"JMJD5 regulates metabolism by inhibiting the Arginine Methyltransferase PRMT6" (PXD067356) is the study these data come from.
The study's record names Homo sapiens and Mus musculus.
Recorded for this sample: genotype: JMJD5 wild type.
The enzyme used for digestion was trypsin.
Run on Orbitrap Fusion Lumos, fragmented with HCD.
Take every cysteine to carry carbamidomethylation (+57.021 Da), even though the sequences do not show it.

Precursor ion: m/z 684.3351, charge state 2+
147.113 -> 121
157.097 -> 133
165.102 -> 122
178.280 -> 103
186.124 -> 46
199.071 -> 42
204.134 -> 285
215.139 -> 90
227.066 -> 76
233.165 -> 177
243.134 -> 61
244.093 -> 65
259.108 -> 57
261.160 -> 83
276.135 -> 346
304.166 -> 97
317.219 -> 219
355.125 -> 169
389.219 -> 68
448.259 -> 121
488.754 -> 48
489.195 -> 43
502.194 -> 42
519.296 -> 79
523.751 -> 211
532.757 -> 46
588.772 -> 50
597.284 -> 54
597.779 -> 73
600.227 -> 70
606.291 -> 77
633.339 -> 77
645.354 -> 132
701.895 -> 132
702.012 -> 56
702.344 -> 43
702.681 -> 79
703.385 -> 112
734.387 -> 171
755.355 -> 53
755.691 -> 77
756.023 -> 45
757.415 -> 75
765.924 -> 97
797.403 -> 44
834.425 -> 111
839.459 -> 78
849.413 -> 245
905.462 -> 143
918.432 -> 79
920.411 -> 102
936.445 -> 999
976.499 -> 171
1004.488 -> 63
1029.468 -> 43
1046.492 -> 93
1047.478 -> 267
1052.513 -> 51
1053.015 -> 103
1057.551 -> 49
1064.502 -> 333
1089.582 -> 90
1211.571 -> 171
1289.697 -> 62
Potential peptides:
1) (carb)-LFQSDTNAMLGK (85%)
Modified residues: carbamylation on the N-terminus; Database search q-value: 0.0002; Stretches of unproven order: none
Matched peaks:
147.113: y1
157.097: b1
186.124: y2-H2O
204.134: y2
276.135: internal FQ
304.166: b2
317.219: y3
448.259: y4
519.296: y5
523.751: y10-H2O(2+)
532.757: y10(2+)
597.284: y11-H2O(2+)
597.779: y11-NH3(2+)
606.291: y11(2+)
633.339: y6
734.387: y7
849.413: y8
918.432: y9-H2O
920.411: b8
936.445: y9
1046.492: y10-H2O
1047.478: y10-NH3
1064.502: y10
1211.571: y11